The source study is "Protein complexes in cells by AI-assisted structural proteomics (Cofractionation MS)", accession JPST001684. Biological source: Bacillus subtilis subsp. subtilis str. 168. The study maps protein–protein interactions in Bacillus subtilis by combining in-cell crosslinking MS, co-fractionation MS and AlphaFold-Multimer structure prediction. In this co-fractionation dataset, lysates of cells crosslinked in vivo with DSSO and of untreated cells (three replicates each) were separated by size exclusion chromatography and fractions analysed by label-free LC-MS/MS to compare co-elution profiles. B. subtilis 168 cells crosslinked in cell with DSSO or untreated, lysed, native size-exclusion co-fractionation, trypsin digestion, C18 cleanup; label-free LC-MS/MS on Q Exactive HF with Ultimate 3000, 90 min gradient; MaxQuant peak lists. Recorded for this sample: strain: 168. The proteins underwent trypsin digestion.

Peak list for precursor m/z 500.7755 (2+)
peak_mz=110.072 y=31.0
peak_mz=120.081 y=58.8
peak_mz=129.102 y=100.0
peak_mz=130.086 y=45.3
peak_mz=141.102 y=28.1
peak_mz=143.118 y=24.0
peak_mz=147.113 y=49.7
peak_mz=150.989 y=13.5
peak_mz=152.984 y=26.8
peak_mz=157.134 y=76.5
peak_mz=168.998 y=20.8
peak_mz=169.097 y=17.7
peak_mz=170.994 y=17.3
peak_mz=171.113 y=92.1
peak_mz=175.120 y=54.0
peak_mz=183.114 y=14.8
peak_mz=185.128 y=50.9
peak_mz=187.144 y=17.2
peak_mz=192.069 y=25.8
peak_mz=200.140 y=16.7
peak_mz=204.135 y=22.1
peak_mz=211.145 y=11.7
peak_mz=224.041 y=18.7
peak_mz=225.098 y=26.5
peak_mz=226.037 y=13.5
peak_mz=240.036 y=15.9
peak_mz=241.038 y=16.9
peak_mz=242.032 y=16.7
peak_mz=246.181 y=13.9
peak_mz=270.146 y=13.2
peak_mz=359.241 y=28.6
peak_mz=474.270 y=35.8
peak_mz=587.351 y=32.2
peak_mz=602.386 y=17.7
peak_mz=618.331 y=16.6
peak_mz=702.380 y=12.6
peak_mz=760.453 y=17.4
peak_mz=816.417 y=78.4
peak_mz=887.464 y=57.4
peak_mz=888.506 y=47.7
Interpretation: IANDIDAIR
Assignment confidence: near certain, 99%
Modified residues: none; Formula: C42H73N13O15; Share of listed intensity explained: 33%; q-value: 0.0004; Taxon: Bacillus subtilis; Neutral mass: 999.536 Da; Stretches of unproven order: A7-I8
Peak assignments:
- y1, 175.120
- y3, 359.241
- y4, 474.270
- y5, 587.351
- y6, 702.380
- y7, 816.417
- y8, 887.464
- b2, 185.128
- a2, 157.134